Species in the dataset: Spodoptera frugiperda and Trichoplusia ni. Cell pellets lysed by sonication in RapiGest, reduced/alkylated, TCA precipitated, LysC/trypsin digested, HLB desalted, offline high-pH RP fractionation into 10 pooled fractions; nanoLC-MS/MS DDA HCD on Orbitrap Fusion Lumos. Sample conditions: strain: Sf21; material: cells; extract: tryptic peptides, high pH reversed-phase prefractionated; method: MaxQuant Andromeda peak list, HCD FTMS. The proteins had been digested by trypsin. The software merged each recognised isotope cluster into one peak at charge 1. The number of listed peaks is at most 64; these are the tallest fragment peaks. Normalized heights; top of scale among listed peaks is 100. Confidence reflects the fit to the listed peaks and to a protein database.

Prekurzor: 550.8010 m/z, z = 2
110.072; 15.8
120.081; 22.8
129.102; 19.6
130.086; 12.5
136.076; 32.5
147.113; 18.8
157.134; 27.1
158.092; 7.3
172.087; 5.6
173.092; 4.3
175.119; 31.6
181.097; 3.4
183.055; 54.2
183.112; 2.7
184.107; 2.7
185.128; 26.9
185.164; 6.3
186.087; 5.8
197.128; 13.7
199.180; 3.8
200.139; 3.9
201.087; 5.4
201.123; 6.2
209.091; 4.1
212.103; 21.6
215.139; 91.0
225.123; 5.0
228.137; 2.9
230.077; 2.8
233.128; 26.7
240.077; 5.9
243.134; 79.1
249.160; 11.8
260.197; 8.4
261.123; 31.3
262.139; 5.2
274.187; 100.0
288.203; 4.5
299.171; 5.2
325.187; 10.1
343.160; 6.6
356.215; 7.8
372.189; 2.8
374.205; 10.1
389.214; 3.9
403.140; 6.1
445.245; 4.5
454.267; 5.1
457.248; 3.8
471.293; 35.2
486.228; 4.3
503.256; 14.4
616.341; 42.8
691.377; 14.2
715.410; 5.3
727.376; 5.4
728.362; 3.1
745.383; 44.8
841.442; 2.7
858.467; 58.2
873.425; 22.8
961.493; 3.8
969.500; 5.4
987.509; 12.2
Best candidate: LEIEINDVR [firm, 99%]
Mods: none
Theoretical neutral mass: 1099.5873 Da
Matched intensity: 49%
Source protein: Golgin subfamily A member 4 (LOC118262310, A0A9R0EEZ8)
Residues: 1084-1092
Observed mass: 1099.587 Da
Residues whose order the peaks leave open: none
Annotated peaks:
175.119	y1
274.187	y2
389.214	y3
503.256	y4
616.341	y5
745.383	y6
858.467	y7
987.509	y8
243.134	b2
356.215	b3
158.092	y1-NH3
372.189	y3-NH3
486.228	y4-NH3
727.376	y6-H2O
728.362	y6-NH3
841.442	y7-NH3
969.500	y8-H2O
225.123	b2-H2O
215.139	a2
230.077	internal-ND
343.160	internal-IND